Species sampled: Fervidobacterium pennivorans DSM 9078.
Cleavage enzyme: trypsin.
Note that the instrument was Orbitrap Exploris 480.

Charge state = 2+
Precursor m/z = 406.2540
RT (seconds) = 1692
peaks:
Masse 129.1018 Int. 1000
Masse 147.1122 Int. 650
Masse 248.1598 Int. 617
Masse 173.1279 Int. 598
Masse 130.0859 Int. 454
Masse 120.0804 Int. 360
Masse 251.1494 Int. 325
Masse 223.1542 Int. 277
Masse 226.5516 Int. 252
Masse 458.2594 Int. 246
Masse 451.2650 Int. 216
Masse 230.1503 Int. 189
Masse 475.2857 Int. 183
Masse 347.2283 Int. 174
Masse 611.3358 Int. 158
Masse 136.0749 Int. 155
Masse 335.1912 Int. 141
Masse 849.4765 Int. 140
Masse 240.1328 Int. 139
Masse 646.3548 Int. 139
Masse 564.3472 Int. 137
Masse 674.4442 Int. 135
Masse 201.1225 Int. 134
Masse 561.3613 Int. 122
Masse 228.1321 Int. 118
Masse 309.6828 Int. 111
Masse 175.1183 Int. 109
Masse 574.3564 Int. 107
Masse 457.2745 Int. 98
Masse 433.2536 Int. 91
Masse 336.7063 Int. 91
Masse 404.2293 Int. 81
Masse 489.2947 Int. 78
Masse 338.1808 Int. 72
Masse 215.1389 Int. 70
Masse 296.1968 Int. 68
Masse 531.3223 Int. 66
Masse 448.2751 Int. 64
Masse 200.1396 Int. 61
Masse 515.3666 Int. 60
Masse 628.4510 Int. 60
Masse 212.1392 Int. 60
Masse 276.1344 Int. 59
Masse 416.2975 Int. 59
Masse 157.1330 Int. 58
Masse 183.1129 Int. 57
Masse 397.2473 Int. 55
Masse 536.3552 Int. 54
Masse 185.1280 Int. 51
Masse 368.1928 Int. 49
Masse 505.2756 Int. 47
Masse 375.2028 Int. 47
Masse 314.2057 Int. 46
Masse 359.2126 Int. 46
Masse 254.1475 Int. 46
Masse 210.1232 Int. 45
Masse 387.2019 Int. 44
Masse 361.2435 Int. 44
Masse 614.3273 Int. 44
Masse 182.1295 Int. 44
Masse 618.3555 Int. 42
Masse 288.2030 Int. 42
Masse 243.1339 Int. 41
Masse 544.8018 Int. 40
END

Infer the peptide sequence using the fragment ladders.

Since the precursor at m/z 406.2540 has charge 2+, its neutral mass is 810.493 Da.

y series, C-terminal residue first, counted from water plus a proton (19.018):
y1 147.1122: +128.0944 = K
y2 248.1598: +101.0476 = T
y3 361.2435: +113.0837 = L/I
y5 561.3613: +200.1178 = tentatively L/I + S, or T + V, order unknown
y6 674.4442: +113.0829 = L/I
Last y ion to whole peptide (MH+): 137.06 = H

b ions, from the N-terminus, starting at a proton (1.007):
b2 251.1494: +250.1421 = tentatively H + L/I, order unknown
b3 338.1808: +87.0314 = S
b4 451.2650: +113.0842 = L/I
b5 564.3472: +113.0822 = L/I
From the final b ion to the whole peptide (MH+ minus water): 229.14 = tentatively K + T, order unknown

The matched peptide reads HLSLLTK and has a calculated mass of 810.496 Da. Caveat: nothing in these steps tells L from I.

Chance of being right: 0.99
Explained peaks: 147.1122 y1, 248.1598 y2, 361.2435 y3, 561.3613 y5, 674.4442 y6, 251.1494 b2, 338.1808 b3, 451.2650 b4, 564.3472 b5, 129.1018 y1-18, 130.0859 y1-17, 230.1503 y2-18, 433.2536 b4-18, 223.1542 a2, 536.3552 a5, 397.2473 p-18(2+), 296.1968 internal LSL-18, 314.2057 internal LSL